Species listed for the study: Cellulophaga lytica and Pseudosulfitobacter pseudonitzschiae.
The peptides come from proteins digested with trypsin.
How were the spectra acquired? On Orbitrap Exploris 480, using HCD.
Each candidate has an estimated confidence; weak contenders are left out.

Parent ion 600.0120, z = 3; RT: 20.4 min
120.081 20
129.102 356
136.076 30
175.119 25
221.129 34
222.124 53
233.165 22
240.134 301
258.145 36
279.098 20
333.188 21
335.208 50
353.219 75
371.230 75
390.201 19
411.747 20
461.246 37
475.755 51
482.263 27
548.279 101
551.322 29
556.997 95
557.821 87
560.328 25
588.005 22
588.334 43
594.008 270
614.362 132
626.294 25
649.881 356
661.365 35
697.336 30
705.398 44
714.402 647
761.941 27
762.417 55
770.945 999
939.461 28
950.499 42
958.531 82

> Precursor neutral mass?
The value is 1797.014 Da, the product of (m/z − 1.00728) and 3.

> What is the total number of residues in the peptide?
The peptide has 16 residues.

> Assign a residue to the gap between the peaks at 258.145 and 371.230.
For a gap of 113.085, the match is leucine or isoleucine (L/I), with residue mass 113.084.

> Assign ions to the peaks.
{"175.119": "y1", "333.188": "y3", "461.246": "y4", "548.279": "y5", "661.365": "y6", "762.417": "y7", "958.531": "y9", "557.821": "y10(2+)", "614.362": "y11(2+)", "649.881": "y12(2+)", "714.402": "y13(2+)", "770.945": "y14(2+)", "556.997": "y15(3+)", "258.145": "b2", "371.230": "b3", "222.124": "y4-18(2+)", "705.398": "y13-18(2+)", "761.941": "y14-18(2+)", "240.134": "b2-18", "353.219": "b3-18", "482.263": "b4-18", "411.747": "b7-18(2+)", "560.328": "b10-18(2+)", "594.008": "precursor-18(3+)"}

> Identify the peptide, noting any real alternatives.
EKLEAIRPVTISQASR (prob. 99%)